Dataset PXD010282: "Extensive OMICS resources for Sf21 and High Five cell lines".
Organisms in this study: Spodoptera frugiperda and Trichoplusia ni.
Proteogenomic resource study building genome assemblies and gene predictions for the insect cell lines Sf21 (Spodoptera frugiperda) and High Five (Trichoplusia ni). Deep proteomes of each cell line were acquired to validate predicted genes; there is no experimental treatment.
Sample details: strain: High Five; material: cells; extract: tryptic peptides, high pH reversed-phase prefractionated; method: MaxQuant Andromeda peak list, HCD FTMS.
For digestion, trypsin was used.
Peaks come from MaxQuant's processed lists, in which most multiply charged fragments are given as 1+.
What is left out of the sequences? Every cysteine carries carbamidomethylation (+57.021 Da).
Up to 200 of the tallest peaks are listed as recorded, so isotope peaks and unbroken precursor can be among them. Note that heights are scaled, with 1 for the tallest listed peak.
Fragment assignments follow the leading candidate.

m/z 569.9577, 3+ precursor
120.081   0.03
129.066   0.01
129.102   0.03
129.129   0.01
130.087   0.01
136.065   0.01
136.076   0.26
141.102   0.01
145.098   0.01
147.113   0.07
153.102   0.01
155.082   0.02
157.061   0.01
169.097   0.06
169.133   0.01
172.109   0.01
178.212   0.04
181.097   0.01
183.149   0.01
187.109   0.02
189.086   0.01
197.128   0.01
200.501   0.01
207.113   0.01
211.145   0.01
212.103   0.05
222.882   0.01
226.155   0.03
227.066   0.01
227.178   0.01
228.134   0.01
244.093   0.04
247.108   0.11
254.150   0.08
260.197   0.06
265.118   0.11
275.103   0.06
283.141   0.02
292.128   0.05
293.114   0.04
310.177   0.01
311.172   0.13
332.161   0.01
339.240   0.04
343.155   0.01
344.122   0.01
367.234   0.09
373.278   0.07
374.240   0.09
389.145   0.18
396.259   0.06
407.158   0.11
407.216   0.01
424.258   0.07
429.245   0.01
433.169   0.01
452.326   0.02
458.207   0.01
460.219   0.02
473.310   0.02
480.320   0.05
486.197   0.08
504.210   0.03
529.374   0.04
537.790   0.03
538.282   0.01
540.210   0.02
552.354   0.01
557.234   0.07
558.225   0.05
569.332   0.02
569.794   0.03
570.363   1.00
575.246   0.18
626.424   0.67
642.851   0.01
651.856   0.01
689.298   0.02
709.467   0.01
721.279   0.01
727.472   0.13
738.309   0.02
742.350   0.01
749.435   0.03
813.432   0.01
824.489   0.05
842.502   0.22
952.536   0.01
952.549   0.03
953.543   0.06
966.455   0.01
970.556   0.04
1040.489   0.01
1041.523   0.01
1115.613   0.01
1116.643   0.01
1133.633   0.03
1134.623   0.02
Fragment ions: y1+ = 147.11, y2+ = 260.20, y3+ = 373.28, y5+ = 529.37, y6+ = 626.42, y7+ = 727.47, y8+ = 842.50, y9+ = 970.56, y10+ = 1133.63, b2+ = 293.11, b3+ = 407.16, b4+ = 504.21, b5+ = 575.25, b6+ = 738.31, y1-H2O+ = 129.10, y1-NH3+ = 130.09, y7-H2O+ = 709.47, y8-H2O+ = 824.49, y9-H2O+ = 952.55, y9-NH3+ = 953.54, y10-H2O+ = 1115.61, y12-NH3++ = 642.85, b2-H2O+ = 275.10, b3-H2O+ = 389.15, b4-H2O+ = 486.20, b5-H2O+ = 557.23, b5-NH3+ = 558.23, b6-NH3+ = 721.28, a2+ = 265.12, PA-CO internal = 141.10, PG internal = 155.08, PA internal = 169.10, NP internal = 212.10, QD internal = 244.09, PGV internal = 254.15, NPA internal = 283.14, YQ internal = 292.13, PAY internal = 332.16, PGVL internal = 367.23, PAYQ internal = 460.22, PGVLL internal = 480.32, Y immonium = 136.08
Possible identities:
- EYNPAYQDTPGVLLK	99%
Modified residues: none
Monoisotopic mass: 1706.8516 Da
Precursor mass error: -0.2 ppm
Matched intensity: 60%
Backbone bonds with an ion: 12 of 14
Protein match: Endoribonuclease Dicer (LOC113498214, A0A7E5W011)
Measured neutral mass: 1706.851 Da